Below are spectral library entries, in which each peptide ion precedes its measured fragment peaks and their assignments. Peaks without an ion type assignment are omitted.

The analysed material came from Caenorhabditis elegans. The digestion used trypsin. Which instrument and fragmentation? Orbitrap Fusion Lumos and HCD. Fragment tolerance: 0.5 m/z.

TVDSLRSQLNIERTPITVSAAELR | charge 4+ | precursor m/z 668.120
```
(201.1 | 6) = b2
(559.4 | 5) = y5
(646.7 | 14) = y6
(722.0 | 5) = y13 2+
(745.4 | 3) = y7
(778.5 | 4) = y14 2+
(785.8 | 13) = y21 3+
(824.2 | 100) = y22 3+
(835.6 | 7) = y15 2+
(846.5 | 2) = y8
(1000.7 | 2) = b9
```
Estimated confidence: 0.99

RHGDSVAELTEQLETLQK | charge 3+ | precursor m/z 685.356
```
(258.2 | 13) = y2-NH3
(275.2 | 12) = y2
(362.2 | 18) = b7 2+
(388.3 | 15) = y3
(426.9 | 100) = b8 2+
(489.3 | 28) = y4
(534.1 | 35) = b10 2+
(601.4 | 11) = y5-NH3
(618.4 | 28) = y5
(652.3 | 28) = b6
(662.3 | 12) = b12 2+
(731.4 | 28) = y6
(842.5 | 21) = y7-NH3
(843.4 | 12) = y7-NH3 13C
(852.4 | 55) = b8 or y15 2+
(859.5 | 26) = y7
(860.5 | 17) = y7 13C
(965.6 | 24) = b9
(966.5 | 12) = b9 13C
(988.4 | 24) = y8
(989.4 | 18) = y8 13C
(1089.5 | 27) = y9
(1090.5 | 22) = y9 13C
```
Estimated confidence: 0.99

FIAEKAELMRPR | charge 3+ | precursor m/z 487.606
```
(233.3 | 22) = a2
(261.1 | 4) = b2
(401.1 | 11) = y6 2+ or y10 3+
(437.1 | 4) = y7 2+
(438.8 | 8) = y11 3+
(501.1 | 13) = y8 2+
(556.6 | 3) = y9-H2O 2+
(565.6 | 13) = y9 2+
(601.1 | 100) = y10 2+
(657.6 | 10) = y11 2+
```
Estimated confidence: 0.99

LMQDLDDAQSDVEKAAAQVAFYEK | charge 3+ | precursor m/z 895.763
```
(217.2 | 62) = a2
(245.1 | 25) = b2
(276.1 | 10) = y2
(373.3 | 12) = b3
(439.2 | 22) = y3
(586.2 | 12) = y4
(657.3 | 24) = y5
(678.1 | 12) = y12 2+
(727.4 | 9) = y13 2+
(756.4 | 13) = y6
(828.4 | 30) = y15 2+
(883.6 | 10) = y16-H2O 2+
(884.4 | 17) = y7
(890.0 | 12) = precursor-H2O 3+
(902.5 | 10) = b8
(927.9 | 20) = y17 2+
(955.4 | 19) = y8
(985.6 | 64) = y18 2+
(1026.6 | 21) = y9
(1043.2 | 100) = y19 2+
(1097.6 | 26) = y10
(1099.7 | 57) = y20 2+
(1148.2 | 14) = y21-H2O 2+
(1157.1 | 97) = y21 2+
(1221.2 | 58) = y22 2+
(1225.7 | 11) = y11
(1286.7 | 11) = y23 2+
(1354.8 | 10) = y12
```
Estimated confidence: 0.99